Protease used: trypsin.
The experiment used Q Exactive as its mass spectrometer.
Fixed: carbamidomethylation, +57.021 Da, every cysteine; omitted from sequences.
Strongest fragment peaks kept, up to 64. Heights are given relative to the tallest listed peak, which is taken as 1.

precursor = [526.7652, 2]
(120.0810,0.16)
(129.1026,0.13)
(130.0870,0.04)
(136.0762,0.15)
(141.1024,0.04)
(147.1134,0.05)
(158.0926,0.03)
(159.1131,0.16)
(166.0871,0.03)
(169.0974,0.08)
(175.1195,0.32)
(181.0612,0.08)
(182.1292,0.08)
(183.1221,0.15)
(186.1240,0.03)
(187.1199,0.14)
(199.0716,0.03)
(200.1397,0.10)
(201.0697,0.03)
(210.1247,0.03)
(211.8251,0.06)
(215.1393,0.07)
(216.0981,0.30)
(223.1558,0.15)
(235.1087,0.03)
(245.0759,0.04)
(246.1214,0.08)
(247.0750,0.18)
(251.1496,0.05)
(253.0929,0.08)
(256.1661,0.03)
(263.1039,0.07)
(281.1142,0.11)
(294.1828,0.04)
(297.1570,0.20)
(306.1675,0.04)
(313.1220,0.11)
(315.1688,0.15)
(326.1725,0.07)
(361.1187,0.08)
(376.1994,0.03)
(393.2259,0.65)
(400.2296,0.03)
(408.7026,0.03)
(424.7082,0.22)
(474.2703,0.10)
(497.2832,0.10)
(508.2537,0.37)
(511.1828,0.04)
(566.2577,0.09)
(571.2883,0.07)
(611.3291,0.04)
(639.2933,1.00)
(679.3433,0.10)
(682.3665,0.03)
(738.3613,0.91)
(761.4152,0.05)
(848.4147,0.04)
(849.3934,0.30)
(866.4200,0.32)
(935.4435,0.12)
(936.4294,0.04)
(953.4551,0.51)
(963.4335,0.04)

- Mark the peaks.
  y_1 +R 175.1195 | y_3 +FA 393.2259 | y_4 +D 508.2537 | y_5 +M 639.2933 | y_6 +V 738.3613 | y_7 +Q 866.4200 | y_8 +S 953.4551 | b_3 +VSQ 315.1688 | y_1-NH3 158.0926 | y_3-NH3 376.1994 | y_7-H2O 848.4147 | y_7-NH3 849.3934 | y_7-H2O^2 424.7082 | y_8-H2O 935.4435 | y_8-NH3 936.4294 | b_2-H2O 169.0974 | b_3-H2O 297.1570 | a_2 159.1131 | SQ internal 216.0981 | DF-CO internal 235.1087 | MD internal 247.0750 | DF internal 263.1039 | immonium F 120.0810

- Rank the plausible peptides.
  VSQVMDFAR [0.99]
Probably co-isolated: DHEELEAAAHALDR, 3+, precursor 526.25. Ions: b_2 253.0929 | y_4 474.2703 | b_4 511.1828 | y_5 611.3291 | y_6 682.3665